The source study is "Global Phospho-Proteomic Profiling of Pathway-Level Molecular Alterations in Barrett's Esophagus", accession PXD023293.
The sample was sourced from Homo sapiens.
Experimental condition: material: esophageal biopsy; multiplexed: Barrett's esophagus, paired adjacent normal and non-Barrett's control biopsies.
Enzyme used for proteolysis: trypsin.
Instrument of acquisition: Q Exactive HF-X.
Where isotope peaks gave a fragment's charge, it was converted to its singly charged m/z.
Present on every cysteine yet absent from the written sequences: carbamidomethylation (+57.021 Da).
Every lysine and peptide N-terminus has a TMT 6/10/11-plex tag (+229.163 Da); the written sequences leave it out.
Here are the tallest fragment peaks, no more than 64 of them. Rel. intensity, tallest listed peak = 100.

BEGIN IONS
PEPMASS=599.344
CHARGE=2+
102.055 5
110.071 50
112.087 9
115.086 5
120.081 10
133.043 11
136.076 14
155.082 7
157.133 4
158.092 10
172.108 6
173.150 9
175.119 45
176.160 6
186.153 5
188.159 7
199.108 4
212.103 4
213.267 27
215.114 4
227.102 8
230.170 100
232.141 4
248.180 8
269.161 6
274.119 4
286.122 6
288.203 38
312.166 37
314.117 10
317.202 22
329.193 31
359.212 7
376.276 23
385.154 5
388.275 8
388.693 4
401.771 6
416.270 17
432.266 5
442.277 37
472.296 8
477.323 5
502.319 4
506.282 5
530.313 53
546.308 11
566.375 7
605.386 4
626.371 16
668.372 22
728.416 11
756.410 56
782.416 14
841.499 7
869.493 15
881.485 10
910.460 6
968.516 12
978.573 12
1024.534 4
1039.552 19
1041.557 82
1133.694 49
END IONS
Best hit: SVNPEIPGR, 99%
Molecular formula: C49[13C]4H89N14[15N]O16
Monoisotopic mass: 1196.6716 Da
Matched intensity: 49%
Source protein: SH3 domain-containing protein 19 (SH3D19, Q5HYK7)
Residues: 114-122
Protein's organism: Homo sapiens
Order not shown by the fragments: P4-E5
Fragment ions: 175.119: y1, 232.141: y2, 329.193: y3, 442.277: y4, 668.372: y6, 782.416: y7, 881.485: y8, 317.202: b1, 416.270: b2, 530.313: b3, 756.410: b5, 869.493: b6, 158.092: y1-NH3, 215.114: y2-NH3, 312.166: y3-NH3, 388.275: a2, 502.319: a3, 728.416: a5, 841.499: a6, 102.055: imm(E), 112.087: imm(R-NH3), 230.170: whole tag